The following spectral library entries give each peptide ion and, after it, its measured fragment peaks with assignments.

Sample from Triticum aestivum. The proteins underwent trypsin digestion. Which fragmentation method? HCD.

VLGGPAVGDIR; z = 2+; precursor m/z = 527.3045
841.455:1.00 y9
185.165:0.70 a2
288.204:0.56 y2
129.103:0.36 int. VG-CO
120.081:0.22
727.412:0.21 y7
110.071:0.21
751.400:0.21
136.076:0.19
175.119:0.19 y1
213.160:0.17 b2
460.253:0.14 y4
147.113:0.14
784.431:0.13 y8
174.113:0.13
116.071:0.11
364.210:0.11 y7++
559.322:0.10 y5
130.087:0.10
954.546:0.10 y10
630.358:0.09 y6
161.093:0.09
189.088:0.08
143.082:0.08
283.142:0.08 int. GGPA
169.098:0.07 int. PA
864.479:0.06
155.082:0.06 int. GP
143.118:0.06 int. LG-CO
466.272:0.06
171.077:0.05
141.103:0.05 int. PA-CO
228.135:0.05 int. LGG
248.162:0.05
127.087:0.05 int. GP-CO
171.113:0.05 int. LG
595.315:0.05
212.103:0.05 int. GGP
173.092:0.05
115.087:0.05
187.144:0.05
287.199:0.04
319.198:0.04
360.155:0.04
197.129:0.04
382.210:0.04
157.096:0.04 int. VG
215.140:0.04
129.066:0.04
267.111:0.04
157.134:0.04
226.120:0.04 int. GPA
440.218:0.04 int. PAVGD
158.093:0.04 y1-NH3
354.215:0.03
201.124:0.03
255.146:0.03
824.430:0.03 y9-NH3
373.212:0.03
169.134:0.03
544.255:0.03
159.093:0.03
218.151:0.03
740.379:0.03
Posterior probability: 99%